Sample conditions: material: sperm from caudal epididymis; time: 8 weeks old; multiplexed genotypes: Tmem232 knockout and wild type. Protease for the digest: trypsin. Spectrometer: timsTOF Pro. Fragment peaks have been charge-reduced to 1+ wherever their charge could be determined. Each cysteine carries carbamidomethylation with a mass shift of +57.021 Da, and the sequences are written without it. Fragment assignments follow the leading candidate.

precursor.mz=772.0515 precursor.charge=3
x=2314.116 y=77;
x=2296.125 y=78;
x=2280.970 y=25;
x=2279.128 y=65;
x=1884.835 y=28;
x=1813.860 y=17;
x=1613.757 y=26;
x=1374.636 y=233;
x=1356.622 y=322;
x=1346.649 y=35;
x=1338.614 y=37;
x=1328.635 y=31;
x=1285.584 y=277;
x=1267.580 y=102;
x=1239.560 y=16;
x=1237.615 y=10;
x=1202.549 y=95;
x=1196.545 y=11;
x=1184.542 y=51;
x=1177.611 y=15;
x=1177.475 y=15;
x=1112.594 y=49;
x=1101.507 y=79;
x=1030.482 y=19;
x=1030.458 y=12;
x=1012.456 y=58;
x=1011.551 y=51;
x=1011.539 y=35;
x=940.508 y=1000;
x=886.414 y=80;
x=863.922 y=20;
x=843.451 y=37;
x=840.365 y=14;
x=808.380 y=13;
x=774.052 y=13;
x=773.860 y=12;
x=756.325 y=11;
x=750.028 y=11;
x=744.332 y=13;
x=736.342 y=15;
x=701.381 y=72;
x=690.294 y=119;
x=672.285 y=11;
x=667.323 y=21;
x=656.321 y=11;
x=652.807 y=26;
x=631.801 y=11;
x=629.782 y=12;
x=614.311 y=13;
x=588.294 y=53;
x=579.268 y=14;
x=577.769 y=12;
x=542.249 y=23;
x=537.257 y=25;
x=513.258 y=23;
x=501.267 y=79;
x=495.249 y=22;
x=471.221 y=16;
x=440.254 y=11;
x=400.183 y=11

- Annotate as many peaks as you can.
  501.267 y4
542.249 b11-H2O++
588.294 y5
672.285 b6-H2O
690.294 b6
701.381 y6
736.342 b15++
843.451 y8
863.922 b18++
886.414 b8
940.508 y9
1011.551 y10
1012.456 b10-H2O
1030.458 b10
1101.507 b11
1112.594 y11
1184.542 b12-H2O
1202.549 b12
1285.584 b13-H2O
1356.622 b14-H2O
1374.636 b14
1613.757 b17
1813.860 b19

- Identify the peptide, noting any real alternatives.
  TDKTDEPVSGATTAPAALSPQEK (confidence 99%)

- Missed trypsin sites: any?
  The number of missed sites is 1: after K3.